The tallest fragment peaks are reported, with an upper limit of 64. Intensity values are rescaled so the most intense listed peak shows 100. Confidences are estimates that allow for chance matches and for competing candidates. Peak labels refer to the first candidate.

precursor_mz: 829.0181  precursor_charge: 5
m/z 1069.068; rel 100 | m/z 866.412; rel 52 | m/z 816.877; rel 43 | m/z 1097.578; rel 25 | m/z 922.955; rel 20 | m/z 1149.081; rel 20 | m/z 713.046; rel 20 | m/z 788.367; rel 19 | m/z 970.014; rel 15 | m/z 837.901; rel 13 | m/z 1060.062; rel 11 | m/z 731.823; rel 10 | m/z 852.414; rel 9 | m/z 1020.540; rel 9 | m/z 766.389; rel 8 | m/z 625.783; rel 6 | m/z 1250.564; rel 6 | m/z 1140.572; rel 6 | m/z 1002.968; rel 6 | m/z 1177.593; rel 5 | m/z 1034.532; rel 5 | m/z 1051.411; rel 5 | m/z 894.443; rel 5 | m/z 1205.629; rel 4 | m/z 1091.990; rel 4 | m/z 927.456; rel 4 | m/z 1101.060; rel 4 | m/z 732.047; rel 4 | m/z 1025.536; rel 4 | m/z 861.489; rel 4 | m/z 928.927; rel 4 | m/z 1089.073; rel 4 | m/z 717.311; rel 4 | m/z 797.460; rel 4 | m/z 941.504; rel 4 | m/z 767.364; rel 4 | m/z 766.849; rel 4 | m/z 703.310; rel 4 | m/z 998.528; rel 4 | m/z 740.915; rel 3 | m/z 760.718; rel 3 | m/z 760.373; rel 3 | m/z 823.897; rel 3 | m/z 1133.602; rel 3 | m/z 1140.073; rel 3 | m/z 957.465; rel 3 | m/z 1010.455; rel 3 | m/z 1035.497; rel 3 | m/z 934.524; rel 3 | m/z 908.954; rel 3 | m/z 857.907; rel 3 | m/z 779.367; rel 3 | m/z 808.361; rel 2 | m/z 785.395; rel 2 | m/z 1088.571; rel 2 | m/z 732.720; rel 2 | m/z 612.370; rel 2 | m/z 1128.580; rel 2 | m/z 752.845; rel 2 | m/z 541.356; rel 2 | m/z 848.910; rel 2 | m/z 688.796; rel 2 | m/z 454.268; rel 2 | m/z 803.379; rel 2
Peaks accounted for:
* 541.356 = y4
* 612.370 = y10++
* 625.783 = b12++
* 713.046 = y18+++
* 731.823 = b14++
* 740.915 = y12++
* 766.389 = y19+++
* 779.367 = b15-H2O++
* 788.367 = b15++
* 797.460 = y13++
* 808.361 = b16-NH3++
* 816.877 = b16++
* 852.414 = b9-H2O
* 861.489 = y14++
* 866.412 = b17++
* 922.955 = b18++
* 941.504 = y15++
* 970.014 = y16++
* 1002.968 = b19++
* 1020.540 = y17++
* 1060.062 = y18-H2O++
* 1069.068 = y18++
* 1140.073 = y19-H2O++
* 1140.572 = y19-NH3++
* 1149.081 = y19++
* 1205.629 = y20++
* 1250.564 = b12
Peptide: KAPDAGGC[+57.0215]LH[+57.0215]ADPDLGVLC[+57.0215]PTGC[+57.0215]QLQEALLQQERPIR (confidence 20%); K[+57.0215]APDAGGC[+57.0215]LHADPDLGVLC[+57.0215]PTGC[+57.0215]QLQEALLQQERPIR (confidence 5%); [+57.0215]-KAPDAGGC[+57.0215]LHADPDLGVLC[+57.0215]PTGC[+57.0215]QLQEALLQQERPIR (confidence 5%)
Neutral mass: 4140.054 Da

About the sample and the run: Biological source: Homo sapiens. Conditions of this sample: strain: HepG2; material: cells; genotype: overexpression of Flag/SBP-tagged PHF2; extract: anti-Flag affinity pull-down; treatment: bait: Flag/SBP-PHF2. Cleavage enzyme: trypsin. Mass spectrometer: Q Exactive. Fragmentation method: HCD.